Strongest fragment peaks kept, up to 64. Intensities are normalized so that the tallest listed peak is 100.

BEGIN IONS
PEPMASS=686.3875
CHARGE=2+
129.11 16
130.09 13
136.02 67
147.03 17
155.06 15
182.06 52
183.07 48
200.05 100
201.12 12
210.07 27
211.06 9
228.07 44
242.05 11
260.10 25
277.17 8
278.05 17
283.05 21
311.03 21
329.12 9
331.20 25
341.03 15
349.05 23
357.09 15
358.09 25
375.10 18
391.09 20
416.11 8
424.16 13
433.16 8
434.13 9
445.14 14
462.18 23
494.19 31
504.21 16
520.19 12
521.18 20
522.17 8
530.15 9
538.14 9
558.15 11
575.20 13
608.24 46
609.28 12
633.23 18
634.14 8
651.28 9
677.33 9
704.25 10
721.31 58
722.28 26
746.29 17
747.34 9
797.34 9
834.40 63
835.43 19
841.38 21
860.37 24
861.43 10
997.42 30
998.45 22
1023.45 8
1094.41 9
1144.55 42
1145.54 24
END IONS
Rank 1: QVFYLLNYALK
Probability correct: 0.99
Also possible: none
Formula: C68H102N14O16
Theoretical neutral mass: 1370.7598 Da
Mass error: +0.5 ppm
Bond coverage: 9 of 10
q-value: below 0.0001
Protein: Sulfotransferase (Tery_3131, Q10ZR3)
Location: 54-64
Stretches of unproven order: Q1-V2
Fragment annotation: 136.02 immonium Y, 147.03 y1, 200.05 a2, 210.07 b2-H2O, 228.07 b2, 242.05 y2-H2O, 260.10 y2, 331.20 y3, 357.09 b3-H2O, 358.09 b3-NH3, 375.10 b3, 494.19 y4, 520.19 b4-H2O, 521.18 b4-NH3, 522.17 b4-NH3 13C, 538.14 b4, 608.24 y5, 609.28 y5 13C, 633.23 b5-H2O, 634.14 b5-H2O 13C, 651.28 b5, 677.33 parent-H2O++, 721.31 y6, 722.28 y6 13C, 746.29 b6-H2O, 834.40 y7, 835.43 y7 13C, 860.37 b7-H2O, 861.43 b7-H2O 13C, 997.42 y8, 998.45 y8 13C, 1023.45 b8-H2O, 1094.41 b9-H2O, 1144.55 y9, 1145.54 y9 13C

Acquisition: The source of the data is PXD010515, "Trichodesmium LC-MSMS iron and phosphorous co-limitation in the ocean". Sample: Trichodesmium erythraeum IMS101. Recorded for this sample: strain: IMS101. Enzyme: trypsin. Data acquired on Orbitrap Fusion. Low-resolution MS/MS; allow 0.5 m/z on fragment masses.